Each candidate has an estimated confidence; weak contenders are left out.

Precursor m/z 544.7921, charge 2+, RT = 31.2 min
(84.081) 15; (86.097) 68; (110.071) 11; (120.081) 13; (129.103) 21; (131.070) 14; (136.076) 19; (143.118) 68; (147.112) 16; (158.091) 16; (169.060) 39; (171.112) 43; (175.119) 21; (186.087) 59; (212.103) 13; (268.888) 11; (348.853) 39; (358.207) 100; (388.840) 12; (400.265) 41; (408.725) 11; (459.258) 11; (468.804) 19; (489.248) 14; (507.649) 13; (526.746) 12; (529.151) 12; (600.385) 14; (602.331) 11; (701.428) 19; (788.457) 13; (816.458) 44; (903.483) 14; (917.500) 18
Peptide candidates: {"GQSTLLMPNK": "99%"}
Elemental formula: C46H81N13O15S
Calculated mass: 1087.5696 Da
Intensity explained: 50%
Bonds covered: 6 of 9
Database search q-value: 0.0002
Protein match: Eukaryotic peptide chain release factor GTP-binding subunit (SUP35, P05453)
Residues: 517-526
Taxon: Saccharomyces cerevisiae
Order not shown by the fragments: G1-Q2, T4-L5, P8-N9
Fragment ions:
(84.081) 15 [immonium K-NH3]; (86.097) 68 [immonium L/I]; (110.071) 11 [unknown]; (120.081) 13 [unknown]; (129.103) 21 [y1-H2O]; (131.070) 14 [unknown]; (136.076) 19 [unknown]; (143.118) 68 [unknown]; (147.112) 16 [y1]; (158.091) 16 [a2]; (169.060) 39 [b2-NH3]; (171.112) 43 [unknown]; (175.119) 21 [unknown]; (186.087) 59 [b2]; (212.103) 13 [int. PN]; (268.888) 11 [unknown]; (348.853) 39 [unknown]; (358.207) 100 [y3]; (388.840) 12 [unknown]; (400.265) 41 [unknown]; (408.725) 11 [unknown]; (459.258) 11 [unknown]; (468.804) 19 [unknown]; (489.248) 14 [y4]; (507.649) 13 [unknown]; (526.746) 12 [unknown]; (529.151) 12 [unknown]; (600.385) 14 [unknown]; (602.331) 11 [y5]; (701.428) 19 [unknown]; (788.457) 13 [unknown]; (816.458) 44 [y7]; (903.483) 14 [y8]; (917.500) 18 [unknown]

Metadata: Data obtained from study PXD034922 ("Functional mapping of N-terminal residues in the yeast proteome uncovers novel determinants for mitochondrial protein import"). Taxon: Saccharomyces cerevisiae. The sample: strain: BY4741; material: cells; genotype: NAT3-protein A tagged; treatment: bait Nat3p (NatB); extract: IgG affinity purification of translating ribosomes (sel-TRAP). Digestion was done with trypsin. Peptides were fragmented with HCD and the spectra were recorded on Q Exactive.